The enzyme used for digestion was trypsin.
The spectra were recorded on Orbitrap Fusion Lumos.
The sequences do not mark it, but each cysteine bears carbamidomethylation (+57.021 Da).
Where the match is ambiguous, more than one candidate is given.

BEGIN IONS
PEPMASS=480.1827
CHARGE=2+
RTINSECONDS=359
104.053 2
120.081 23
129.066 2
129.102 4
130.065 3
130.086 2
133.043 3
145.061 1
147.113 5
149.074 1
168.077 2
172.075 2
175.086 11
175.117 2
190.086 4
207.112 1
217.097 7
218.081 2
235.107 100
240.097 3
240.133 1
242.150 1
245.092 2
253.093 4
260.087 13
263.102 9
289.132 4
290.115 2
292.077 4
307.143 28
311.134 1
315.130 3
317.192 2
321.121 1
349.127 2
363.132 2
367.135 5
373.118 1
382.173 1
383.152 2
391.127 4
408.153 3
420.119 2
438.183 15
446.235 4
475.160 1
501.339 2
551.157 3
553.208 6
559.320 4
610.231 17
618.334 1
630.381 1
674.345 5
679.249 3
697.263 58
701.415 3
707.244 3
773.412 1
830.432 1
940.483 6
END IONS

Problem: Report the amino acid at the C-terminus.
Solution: K, lysine.

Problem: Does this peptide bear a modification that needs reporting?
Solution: Modifications to report: none.

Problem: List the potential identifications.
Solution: DFSGDMCK (very high)

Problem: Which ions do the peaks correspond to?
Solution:
Imm-M	104.053
Imm-F	120.081
y1-H2O	129.102
y1-NH3	130.086
Imm-C(cam)	133.043
int SG	145.061
y1	147.113
a2	235.107
b2-H2O	245.092
int SGD	260.087
b2	263.102
y2-H2O	289.132
y2-NH3	290.115
int MC	292.077
y2	307.143
int SGDM	391.127
y3	438.183
y4	553.208
y5	610.231
y6-H2O	679.249
y6	697.263